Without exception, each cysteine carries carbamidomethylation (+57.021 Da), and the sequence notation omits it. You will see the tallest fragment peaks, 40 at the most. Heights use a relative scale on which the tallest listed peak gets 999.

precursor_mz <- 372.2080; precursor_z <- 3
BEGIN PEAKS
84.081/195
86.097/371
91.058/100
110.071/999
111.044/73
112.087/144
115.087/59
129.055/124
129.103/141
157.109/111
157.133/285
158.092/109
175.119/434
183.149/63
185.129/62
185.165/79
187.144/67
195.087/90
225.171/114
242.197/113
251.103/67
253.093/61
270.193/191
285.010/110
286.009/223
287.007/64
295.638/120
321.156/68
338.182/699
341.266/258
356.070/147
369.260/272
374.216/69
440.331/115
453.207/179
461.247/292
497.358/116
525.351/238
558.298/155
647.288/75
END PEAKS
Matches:
- RLVVGHDYR | tentative
- RIVVGHDYR | tentative
The sequence fits with Ile and with Leu.
Observed mass: 1113.602 Da
What each peak is (best match):
BEGIN PEAKS
84.081/195 none
86.097/371 Imm-L/I
91.058/100 none
110.071/999 Imm-H
111.044/73 none
112.087/144 Imm-R-NH3
115.087/59 none
129.055/124 none
129.103/141 none
157.109/111 y1-H2O+
157.133/285 none
158.092/109 y1-NH3+
175.119/434 y1+
183.149/63 none
185.129/62 none
185.165/79 none
187.144/67 none
195.087/90 internal GH
225.171/114 none
242.197/113 a2+
251.103/67 none
253.093/61 internal HD
270.193/191 b2+
285.010/110 none
286.009/223 none
287.007/64 none
295.638/120 y4++
321.156/68 y2-NH3+
338.182/699 y2+
341.266/258 a3+
356.070/147 none
369.260/272 b3+
374.216/69 none
440.331/115 none
453.207/179 y3+
461.247/292 none
497.358/116 a5+
525.351/238 b5+
558.298/155 none
647.288/75 y5+
END PEAKS

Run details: Organism: Hyphomicrobium sp. MC8b. Conditions of this sample: strain: MC8b; material: cells; medium: mineral minimal medium; time: exponential phase; genome: PRJEB40967. The peptides come from proteins digested with trypsin. MS instrument: Q Exactive HF.